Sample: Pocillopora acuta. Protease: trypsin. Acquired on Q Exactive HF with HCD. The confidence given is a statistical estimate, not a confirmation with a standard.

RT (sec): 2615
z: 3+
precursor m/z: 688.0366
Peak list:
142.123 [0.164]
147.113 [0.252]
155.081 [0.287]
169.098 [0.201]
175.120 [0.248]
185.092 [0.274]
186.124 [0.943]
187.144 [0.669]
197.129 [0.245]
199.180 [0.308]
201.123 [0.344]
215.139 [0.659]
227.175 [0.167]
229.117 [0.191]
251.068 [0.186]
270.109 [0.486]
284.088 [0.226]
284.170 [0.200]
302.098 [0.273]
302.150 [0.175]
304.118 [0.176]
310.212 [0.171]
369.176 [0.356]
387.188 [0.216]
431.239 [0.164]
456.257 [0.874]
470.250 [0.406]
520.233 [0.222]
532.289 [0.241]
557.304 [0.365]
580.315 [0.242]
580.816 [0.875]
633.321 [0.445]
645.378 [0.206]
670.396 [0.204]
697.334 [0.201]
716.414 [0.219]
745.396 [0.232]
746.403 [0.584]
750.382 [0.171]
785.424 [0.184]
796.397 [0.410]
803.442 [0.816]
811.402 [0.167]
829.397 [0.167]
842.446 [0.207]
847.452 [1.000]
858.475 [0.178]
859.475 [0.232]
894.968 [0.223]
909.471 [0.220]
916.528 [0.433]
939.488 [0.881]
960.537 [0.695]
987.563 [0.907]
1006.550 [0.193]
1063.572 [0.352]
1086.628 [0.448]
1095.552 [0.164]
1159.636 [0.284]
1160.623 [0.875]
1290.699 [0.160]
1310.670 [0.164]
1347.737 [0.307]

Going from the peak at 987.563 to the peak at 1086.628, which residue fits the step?
The separation is 99.065, consistent with valine (V) at residue mass 99.068.

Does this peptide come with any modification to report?
No modifications to list.

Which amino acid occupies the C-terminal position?
K, lysine.

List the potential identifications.
LTIDGGSAGGFVALSALTFHK, confident

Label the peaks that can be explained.
147.113: y1, 187.144: a2, 197.129: b2-18, 215.139: b2, 284.170: y2, 310.212: b3-18, 387.188: internal TIDG, 431.239: y3, 532.289: y4, 557.304: b6, 645.378: y5, 716.414: y6, 785.424: y7-18, 803.442: y7, 811.402: b10-18, 829.397: b10, 916.528: y8, 987.563: y9, 1086.628: y10, 1290.699: y12, 1347.737: y13
Likely co-fragmented peptide: EGDILTLLESER, charge 2, m/z 687.86; its peaks: 175.120: y1, 302.098: b3, 520.233: y4, 633.321: y5, 746.403: y6, 847.452: y7, 960.537: y8